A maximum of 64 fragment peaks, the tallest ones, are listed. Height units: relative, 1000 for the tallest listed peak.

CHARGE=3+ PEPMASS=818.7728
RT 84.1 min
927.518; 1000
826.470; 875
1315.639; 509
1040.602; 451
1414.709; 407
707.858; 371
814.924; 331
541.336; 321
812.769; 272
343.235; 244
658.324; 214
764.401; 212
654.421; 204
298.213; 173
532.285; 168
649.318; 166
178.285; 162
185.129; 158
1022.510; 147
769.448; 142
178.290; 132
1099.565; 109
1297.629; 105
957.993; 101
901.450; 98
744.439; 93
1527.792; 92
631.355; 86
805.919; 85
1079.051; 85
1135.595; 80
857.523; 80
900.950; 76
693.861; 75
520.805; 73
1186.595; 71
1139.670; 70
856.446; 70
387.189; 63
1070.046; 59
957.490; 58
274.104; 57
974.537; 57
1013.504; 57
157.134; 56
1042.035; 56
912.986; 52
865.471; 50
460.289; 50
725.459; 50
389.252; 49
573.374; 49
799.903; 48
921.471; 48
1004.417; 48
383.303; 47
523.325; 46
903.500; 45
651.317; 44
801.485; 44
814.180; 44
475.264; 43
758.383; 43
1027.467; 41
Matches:
- IALLAMYHDASEVLTGDLPTPVK (almost certain, 99%)
PTMs: none | Precursor mass error: +3.7 ppm | Explained intensity: 82% | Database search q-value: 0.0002 | Source protein: 5'-deoxynucleotidase YfbR (yfbR, Q8XCV3) | Location: 61-83 | Taxon: Escherichia coli | Measured neutral mass: 2453.297 Da
Labelled peaks: 157.134 = a2, 185.129 = b2, 274.104 = internal-DAS, 298.213 = b3, 343.235 = y3, 387.189 = internal-ASEV, 520.805 = y10++, 523.325 = y5-H2O, 541.336 = y5, 649.318 = b12-H2O++, 654.421 = y6, 658.324 = b12++, 707.858 = b13++, 764.401 = b14++, 769.448 = y7, 805.919 = b15-H2O++, 812.769 = precursor-H2O+++, 814.924 = b15++, 826.470 = y8, 900.950 = b17++, 901.450 = b17++ 13C, 921.471 = y17++, 927.518 = y9, 957.490 = b18++, 957.993 = b18++ 13C, 1013.504 = y19-H2O++, 1022.510 = y19++, 1040.602 = y10, 1070.046 = y20-H2O++, 1079.051 = y20++, 1099.565 = b10, 1135.595 = y21++, 1139.670 = y11, 1186.595 = b11, 1297.629 = b12-H2O, 1315.639 = b12, 1414.709 = b13, 1527.792 = b14

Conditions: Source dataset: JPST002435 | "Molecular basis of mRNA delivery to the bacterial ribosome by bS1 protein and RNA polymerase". The sample is from Escherichia coli. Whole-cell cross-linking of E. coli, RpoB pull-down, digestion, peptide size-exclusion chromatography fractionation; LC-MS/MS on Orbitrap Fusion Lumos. Sample details: fraction: peptide SEC fraction 7. Proteins were subjected to digestion with trypsin. The spectra come from Orbitrap Fusion Lumos, and fragmentation was by HCD.